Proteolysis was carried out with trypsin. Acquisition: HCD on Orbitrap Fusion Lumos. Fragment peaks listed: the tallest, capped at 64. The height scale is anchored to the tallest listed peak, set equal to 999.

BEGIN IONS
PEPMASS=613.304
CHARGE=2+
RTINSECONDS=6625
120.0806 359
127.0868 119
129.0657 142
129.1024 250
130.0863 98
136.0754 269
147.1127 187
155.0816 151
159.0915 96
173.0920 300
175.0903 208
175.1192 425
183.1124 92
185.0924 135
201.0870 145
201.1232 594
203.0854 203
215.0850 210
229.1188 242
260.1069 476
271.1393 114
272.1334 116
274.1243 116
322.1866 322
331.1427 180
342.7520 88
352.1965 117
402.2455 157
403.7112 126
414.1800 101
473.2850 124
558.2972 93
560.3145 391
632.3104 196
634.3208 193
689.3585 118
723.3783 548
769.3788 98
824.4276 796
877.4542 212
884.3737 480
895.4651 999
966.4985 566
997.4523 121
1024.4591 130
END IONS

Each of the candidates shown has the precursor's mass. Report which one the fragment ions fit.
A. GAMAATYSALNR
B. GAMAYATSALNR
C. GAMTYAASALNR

A.

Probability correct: 0.99
Peaks accounted for:
m/z 129.07: b2
m/z 136.08: immonium Y
m/z 155.08: int(AT-H2O)
m/z 173.09: int(AT)
m/z 175.09: int(AM-CO)
m/z 175.12: y1
m/z 203.09: int(AM)
m/z 260.11: b3
m/z 272.13: y2-NH3
m/z 274.12: int(AMA)
m/z 331.14: b4
m/z 402.25: y3
m/z 403.71: y7-H2O²⁺
m/z 473.29: y4
m/z 560.31: y5
m/z 723.38: y6
m/z 824.43: y7
m/z 877.45: y8-H2O
m/z 895.47: y8
m/z 966.50: y9